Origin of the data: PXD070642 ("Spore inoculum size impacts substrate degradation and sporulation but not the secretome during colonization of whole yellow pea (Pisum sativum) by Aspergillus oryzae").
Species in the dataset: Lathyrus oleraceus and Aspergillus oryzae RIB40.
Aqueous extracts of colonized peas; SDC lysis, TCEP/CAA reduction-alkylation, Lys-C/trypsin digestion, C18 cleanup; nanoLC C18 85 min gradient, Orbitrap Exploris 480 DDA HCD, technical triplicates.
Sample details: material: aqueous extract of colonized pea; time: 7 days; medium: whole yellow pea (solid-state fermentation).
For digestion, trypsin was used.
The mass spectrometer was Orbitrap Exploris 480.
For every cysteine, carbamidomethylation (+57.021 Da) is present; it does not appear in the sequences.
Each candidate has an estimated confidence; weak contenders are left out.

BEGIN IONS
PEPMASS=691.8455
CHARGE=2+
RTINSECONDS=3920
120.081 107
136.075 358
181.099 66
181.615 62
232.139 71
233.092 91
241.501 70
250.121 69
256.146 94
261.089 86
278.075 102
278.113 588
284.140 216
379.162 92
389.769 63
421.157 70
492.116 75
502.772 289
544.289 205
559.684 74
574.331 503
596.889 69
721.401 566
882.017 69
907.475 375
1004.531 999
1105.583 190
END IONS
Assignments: 232.139 y2, 574.331 y6, 721.401 y7, 907.475 y8, 1004.531 y9, 502.772 y9^2, 1105.583 y10, 278.113 b2, 379.162 b3, 544.289 y10-H2O^2, 261.089 b2-NH3, 250.121 a2, 256.146 PW-CO internal, 284.140 PW internal, 120.081 imm F, 136.075 imm Y
Putative IDs:
* YNTPWFGATIGR | 0.99
Theoretical neutral mass: 1381.6779 Da; Explained intensity: 86%; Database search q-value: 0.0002; Protein: DNA, SC020 (AO090020000042, Q2U576); Protein positions: 39-50; Observed mass: 1381.676 Da; Order not shown by the fragments: Y1-N2, G7-I10, G11-R12